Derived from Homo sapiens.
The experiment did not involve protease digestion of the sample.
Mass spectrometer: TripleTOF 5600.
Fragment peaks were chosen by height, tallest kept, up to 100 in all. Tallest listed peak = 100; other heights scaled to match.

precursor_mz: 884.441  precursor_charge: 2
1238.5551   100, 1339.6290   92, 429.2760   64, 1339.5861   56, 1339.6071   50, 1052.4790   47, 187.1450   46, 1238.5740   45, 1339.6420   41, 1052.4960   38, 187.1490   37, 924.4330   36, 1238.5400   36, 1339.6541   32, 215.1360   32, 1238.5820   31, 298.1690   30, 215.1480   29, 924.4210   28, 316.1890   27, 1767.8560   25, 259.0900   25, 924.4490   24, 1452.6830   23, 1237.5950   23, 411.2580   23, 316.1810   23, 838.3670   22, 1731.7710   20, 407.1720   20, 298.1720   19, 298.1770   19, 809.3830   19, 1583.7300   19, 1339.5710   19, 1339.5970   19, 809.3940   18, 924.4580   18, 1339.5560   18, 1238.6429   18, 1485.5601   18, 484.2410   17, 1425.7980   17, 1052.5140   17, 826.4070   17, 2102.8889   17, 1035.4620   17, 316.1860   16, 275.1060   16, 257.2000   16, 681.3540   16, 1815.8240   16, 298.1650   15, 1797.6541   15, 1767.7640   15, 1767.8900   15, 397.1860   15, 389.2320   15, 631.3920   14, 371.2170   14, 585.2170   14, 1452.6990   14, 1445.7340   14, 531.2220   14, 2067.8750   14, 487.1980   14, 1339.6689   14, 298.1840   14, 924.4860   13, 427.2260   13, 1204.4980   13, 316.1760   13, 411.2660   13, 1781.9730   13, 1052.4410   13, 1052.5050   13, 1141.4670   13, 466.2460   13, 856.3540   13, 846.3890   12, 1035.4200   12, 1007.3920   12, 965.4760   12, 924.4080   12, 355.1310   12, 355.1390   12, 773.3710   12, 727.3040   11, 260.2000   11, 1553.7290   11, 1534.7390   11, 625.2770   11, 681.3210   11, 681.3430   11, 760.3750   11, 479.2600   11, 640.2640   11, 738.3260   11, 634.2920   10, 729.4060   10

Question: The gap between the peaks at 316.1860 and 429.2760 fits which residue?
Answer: The step is 113.0900; leucine or isoleucine (L/I) has residue mass 113.0841 and matches it.

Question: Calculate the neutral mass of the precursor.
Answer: The value is 1766.867 Da, the product of (m/z − 1.00728) and 2.

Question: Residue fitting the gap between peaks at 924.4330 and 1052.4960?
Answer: Observed 128.0630, residue mass 128.0586, matched to glutamine (Q).

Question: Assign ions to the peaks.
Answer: a2 at 187.1450 | b2 at 215.1360 | y2 at 260.2000 | b3-H2O at 298.1770 | b3 at 316.1860 | y3 at 389.2320 | b4-H2O at 411.2580 | b4 at 429.2760 | internal TWQD at 531.2220 | y5 at 681.3430 | y6 at 809.3940 | y7 at 924.4330 | y8-NH3 at 1035.4620 | y8 at 1052.4960 | y9 at 1238.5740 | y10 at 1339.6071 | y11 at 1452.6990 | y12 at 1553.7290

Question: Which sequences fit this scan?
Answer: TLTLTWQDQYEELK
ID confidence: very strong, 99%